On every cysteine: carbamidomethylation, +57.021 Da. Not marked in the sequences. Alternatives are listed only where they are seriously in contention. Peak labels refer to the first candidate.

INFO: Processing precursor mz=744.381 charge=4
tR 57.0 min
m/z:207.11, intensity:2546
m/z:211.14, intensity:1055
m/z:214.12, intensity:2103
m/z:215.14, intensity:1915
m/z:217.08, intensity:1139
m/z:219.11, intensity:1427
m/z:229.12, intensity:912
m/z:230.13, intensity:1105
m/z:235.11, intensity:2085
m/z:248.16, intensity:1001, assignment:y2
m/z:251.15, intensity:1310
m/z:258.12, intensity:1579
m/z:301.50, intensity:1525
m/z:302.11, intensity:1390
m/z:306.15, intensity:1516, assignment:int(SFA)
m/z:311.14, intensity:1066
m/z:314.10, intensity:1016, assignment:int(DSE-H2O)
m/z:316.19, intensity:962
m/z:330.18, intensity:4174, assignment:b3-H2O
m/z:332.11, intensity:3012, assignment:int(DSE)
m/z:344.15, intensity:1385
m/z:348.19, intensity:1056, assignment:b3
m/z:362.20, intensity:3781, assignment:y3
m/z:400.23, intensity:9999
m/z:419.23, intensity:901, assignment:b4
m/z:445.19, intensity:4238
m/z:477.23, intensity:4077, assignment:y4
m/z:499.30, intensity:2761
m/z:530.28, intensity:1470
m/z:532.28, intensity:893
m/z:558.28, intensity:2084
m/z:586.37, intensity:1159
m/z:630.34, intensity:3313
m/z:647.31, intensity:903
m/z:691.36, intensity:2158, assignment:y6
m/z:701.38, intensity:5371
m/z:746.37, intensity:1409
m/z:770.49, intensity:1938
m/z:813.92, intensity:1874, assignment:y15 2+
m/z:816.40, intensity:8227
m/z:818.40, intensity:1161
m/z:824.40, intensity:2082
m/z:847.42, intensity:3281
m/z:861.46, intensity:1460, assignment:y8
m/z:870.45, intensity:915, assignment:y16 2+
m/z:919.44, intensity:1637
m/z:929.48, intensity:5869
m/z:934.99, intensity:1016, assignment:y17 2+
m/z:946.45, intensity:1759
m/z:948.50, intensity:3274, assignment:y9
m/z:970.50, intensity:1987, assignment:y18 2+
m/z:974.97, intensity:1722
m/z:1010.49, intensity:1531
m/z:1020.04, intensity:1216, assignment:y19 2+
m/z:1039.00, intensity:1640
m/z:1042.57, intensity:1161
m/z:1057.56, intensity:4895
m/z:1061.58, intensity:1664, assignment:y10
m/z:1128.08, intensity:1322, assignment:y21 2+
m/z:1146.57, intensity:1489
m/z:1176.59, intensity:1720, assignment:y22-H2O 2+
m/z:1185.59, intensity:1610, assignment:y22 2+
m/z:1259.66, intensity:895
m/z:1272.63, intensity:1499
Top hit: ISFAWDSEVAEIHGDQKLSGLTLN[Deamidated]NTK
Assignment confidence: 90%
Not ruled out: ISFAWDSEVAEIHGDQKLSGLTLNN[Deamidated]TK (10%)
The peaks do not settle the modification site.
Monoisotopic mass: 2973.4720 Da
Matched intensity: 29%
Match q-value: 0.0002
Neutral mass: 2973.495 Da

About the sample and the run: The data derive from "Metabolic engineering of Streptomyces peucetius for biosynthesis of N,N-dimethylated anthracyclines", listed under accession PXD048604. In terms of species, the sample is from Streptomyces peucetius subsp. caesius. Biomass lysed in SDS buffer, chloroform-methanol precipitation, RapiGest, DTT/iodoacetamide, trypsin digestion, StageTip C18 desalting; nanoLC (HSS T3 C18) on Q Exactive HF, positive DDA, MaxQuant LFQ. The digestion used trypsin. Instrument used: Q Exactive HF. Fragmentation used: HCD.